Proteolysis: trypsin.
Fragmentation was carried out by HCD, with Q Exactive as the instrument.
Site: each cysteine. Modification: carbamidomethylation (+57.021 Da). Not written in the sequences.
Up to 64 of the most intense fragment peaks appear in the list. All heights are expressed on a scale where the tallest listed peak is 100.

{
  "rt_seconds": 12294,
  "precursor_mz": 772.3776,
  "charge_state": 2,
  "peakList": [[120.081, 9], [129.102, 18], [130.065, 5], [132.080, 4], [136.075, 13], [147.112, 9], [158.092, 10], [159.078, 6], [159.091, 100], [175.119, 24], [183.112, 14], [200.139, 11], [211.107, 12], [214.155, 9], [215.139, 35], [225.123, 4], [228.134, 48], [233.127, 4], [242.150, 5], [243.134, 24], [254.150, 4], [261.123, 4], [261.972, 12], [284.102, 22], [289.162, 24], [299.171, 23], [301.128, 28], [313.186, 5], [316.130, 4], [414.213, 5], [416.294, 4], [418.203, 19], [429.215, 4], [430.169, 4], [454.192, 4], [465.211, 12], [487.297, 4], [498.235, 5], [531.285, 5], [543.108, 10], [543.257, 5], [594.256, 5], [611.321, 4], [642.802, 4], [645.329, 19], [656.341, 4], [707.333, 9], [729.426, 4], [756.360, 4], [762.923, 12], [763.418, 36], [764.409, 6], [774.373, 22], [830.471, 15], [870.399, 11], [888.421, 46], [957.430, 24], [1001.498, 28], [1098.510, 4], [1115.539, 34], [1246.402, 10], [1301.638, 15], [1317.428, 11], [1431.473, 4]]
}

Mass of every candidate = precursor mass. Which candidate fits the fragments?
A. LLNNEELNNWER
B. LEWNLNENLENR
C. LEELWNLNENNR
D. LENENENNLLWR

The answer is B.

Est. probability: 99%
Peaks accounted for: 158.092 y1-NH3; 159.091 Imm-W; 175.119 y1; 200.139 internal NL-CO; 215.139 a2; 225.123 b2-H2O; 228.134 internal NL; 243.134 b2; 289.162 y2; 301.128 internal WN; 316.130 internal EW; 414.213 internal WNL; 418.203 y3; 429.215 b3; 430.169 internal EWN; 531.285 y4; 543.257 b4; 642.802 y10-NH3++; 645.329 y5; 656.341 b5; 707.333 y11-NH3++; 756.360 y6-H2O; 774.373 y6; 870.399 y7-H2O; 888.421 y7; 1001.498 y8; 1098.510 y9-NH3; 1115.539 y9; 1301.638 y10